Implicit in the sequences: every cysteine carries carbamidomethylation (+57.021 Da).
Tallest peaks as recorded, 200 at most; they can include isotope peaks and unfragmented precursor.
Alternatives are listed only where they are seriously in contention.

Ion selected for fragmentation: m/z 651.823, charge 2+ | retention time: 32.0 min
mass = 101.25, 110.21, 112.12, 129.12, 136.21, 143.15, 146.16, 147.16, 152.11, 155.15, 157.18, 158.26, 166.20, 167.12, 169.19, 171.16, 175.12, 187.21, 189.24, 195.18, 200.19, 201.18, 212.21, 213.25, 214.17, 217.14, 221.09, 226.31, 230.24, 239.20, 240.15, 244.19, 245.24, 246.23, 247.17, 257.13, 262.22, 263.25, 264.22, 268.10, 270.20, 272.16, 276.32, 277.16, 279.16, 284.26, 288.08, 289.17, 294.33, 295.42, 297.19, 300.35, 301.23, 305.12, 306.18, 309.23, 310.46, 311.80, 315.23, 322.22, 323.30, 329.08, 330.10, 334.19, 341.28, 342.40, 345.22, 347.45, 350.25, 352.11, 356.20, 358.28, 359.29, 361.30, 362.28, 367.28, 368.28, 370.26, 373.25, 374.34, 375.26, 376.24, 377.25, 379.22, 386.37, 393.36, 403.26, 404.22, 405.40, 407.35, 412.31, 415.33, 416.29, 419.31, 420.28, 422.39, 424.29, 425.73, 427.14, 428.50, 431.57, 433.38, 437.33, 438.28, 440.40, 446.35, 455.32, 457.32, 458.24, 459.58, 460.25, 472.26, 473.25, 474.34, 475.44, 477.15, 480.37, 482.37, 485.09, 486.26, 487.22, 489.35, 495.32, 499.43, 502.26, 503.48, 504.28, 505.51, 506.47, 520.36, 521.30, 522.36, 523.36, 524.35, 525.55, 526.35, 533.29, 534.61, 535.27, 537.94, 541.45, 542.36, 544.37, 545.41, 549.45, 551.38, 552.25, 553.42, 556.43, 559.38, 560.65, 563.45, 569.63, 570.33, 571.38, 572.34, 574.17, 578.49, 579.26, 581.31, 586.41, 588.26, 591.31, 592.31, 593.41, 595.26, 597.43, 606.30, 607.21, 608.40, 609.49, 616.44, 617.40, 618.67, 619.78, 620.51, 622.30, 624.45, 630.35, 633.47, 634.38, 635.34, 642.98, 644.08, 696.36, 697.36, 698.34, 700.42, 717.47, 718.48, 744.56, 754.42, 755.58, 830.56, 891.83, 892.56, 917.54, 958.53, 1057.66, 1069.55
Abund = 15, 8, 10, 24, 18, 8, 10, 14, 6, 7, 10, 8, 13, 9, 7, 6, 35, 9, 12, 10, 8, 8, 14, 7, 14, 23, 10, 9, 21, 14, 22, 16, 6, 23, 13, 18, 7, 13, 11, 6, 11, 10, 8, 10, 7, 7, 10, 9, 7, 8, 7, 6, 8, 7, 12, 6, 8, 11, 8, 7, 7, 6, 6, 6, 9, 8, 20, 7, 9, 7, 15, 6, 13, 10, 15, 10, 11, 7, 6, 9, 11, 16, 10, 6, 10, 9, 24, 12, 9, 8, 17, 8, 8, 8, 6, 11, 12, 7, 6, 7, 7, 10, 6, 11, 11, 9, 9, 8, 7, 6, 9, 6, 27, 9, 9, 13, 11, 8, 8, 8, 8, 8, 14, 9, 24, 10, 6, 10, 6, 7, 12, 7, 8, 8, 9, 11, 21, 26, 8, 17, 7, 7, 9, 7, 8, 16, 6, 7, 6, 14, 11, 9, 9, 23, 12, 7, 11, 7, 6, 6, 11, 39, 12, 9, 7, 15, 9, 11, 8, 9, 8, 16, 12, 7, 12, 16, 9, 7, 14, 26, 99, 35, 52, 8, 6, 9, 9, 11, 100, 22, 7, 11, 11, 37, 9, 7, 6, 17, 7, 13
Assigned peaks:
- 157.18: y_1-H2O
- 175.12: y_1
- 217.14: b_2
- 272.16: y_2-NH3
- 289.17: y_2
- 345.22: b_3
- 403.26: y_3
- 455.32: b_4-H2O
- 473.25: b_4
- 474.34: b_4 isotope
- 502.26: y_4
- 586.41: b_5
- 630.35: y_5
- 642.98: precursor-H2O++
- 717.47: y_6
- 718.48: y_6 isotope
- 830.56: y_7
- 958.53: y_8
Peptide call: SEQQISQVNNR - 99%
Bond coverage: 9 of 10; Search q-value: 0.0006; Residues whose order the peaks leave open: S1-E2

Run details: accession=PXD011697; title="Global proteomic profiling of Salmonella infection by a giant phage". enzyme=trypsin. Source instrument: Orbitrap Fusion Lumos. Fragment m/z values are accurate only to about 0.5.